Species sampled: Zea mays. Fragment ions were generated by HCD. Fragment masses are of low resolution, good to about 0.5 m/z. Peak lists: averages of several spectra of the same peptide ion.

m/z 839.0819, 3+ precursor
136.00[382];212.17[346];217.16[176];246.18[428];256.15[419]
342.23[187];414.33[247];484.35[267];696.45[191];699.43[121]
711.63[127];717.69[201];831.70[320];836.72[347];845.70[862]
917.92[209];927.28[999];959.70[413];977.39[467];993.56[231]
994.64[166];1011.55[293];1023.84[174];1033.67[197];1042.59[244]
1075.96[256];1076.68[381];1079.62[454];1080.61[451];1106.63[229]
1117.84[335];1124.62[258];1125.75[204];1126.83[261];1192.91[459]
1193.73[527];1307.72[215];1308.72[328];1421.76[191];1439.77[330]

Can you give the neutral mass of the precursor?
The neutral mass is 2514.224 Da, from (m/z − 1.00728) × 3.

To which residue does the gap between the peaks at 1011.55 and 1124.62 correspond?
Gap 113.07: leucine or isoleucine (L/I), residue mass 113.08.

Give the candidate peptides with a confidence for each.
ESLTAHGVSELLSDHLYTQSTNI (99%)

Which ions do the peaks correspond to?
{"136.00": "imm. Y", "217.16": "b2", "246.18": "y2", "484.35": "b5-H2O", "696.45": "b7 or y12^2", "711.63": "b14-H2O^2", "836.72": "b16-H2O^2", "845.70": "b16^2", "917.92": "b17-H2O^2", "927.28": "b17^2", "977.39": "b18^2", "993.56": "b10-H2O", "994.64": "b10-H2O M+1", "1011.55": "b10", "1076.68": "y9", "1106.63": "b11-H2O", "1124.62": "b11", "1125.75": "b11 M+1", "1126.83": "b21-H2O^2", "1192.91": "b22^2", "1193.73": "y22^2", "1421.76": "b14-H2O", "1439.77": "b14"}

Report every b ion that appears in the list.
b2, b10, b11, b14, b16, b17, b18 and b22.

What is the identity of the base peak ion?
The annotation at m/z 927.28 is b17^2, which stands for the first 17 residues (ESLTAHGVSELLSDHLY), charge 2+.